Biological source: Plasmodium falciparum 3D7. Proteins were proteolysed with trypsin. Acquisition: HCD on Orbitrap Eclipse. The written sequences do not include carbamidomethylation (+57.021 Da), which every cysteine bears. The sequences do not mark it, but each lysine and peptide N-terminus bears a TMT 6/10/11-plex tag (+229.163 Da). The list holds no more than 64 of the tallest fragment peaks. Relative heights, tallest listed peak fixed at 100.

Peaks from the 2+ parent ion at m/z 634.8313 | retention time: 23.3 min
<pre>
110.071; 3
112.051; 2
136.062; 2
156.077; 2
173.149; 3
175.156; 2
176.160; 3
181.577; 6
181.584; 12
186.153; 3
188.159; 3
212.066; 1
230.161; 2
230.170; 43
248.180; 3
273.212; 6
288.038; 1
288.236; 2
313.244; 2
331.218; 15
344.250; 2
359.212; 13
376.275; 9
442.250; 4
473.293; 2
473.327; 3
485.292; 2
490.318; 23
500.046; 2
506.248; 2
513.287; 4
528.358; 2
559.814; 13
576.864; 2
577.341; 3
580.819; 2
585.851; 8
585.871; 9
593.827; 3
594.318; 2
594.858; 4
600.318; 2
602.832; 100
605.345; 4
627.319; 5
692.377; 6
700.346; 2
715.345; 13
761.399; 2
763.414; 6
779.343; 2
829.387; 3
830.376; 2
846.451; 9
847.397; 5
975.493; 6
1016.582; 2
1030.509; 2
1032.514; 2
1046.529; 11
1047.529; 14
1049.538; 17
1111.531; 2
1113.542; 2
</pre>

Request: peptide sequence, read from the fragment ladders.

The precursor appears at m/z 634.8313 with charge 2+; its neutral mass is 1267.648 Da.

y ladder as read from the C-terminus, with water plus a proton (19.018) as the base:
y1 376.275: +357.257 = K(+229.16)
y2 490.318: +114.043 = N
y3 605.345: +115.027 = D
y4 692.377: +87.032 = S
y5 763.414: +71.037 = A
MH+ minus the last y ion: 505.24 = perhaps E + M(+15.99), after taking off the terminal +229.16 (order unknown)

b series | from N-terminus | start H+ (1.007):
b1 359.212: +358.205 = E with the terminal +229.16
b2 506.248: +147.036 = M(+15.99)
b? 779.343: +273.095 = perhaps C(+57.02) + L/I, or S + W (order unknown)
Subtracting water and the last b ion from MH+: 471.30 = perhaps K(+229.16) + N (order unknown)

With a calculated mass of 1267.648 Da, EM[Oxidation]ASDNK is the matched peptide.

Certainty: near certain
Explained peaks: 230.170 (intact tag) | 331.218 (a1) | 359.212 (b1) | 376.275 (y1) | 442.250 (b2-CH4SO) | 473.293 (y2-NH3) | 490.318 (y2) | 506.248 (b2) | 513.287 (b3-CH4SO) | 600.318 (b4-CH4SO) | 602.832 (precursor-CH4SO++) | 605.345 (y3) | 692.377 (y4) | 715.345 (b5-CH4SO) | 763.414 (y5) | 779.343 (b5) | 829.387 (b6-CH4SO) | 846.451 (y6-CH4SO)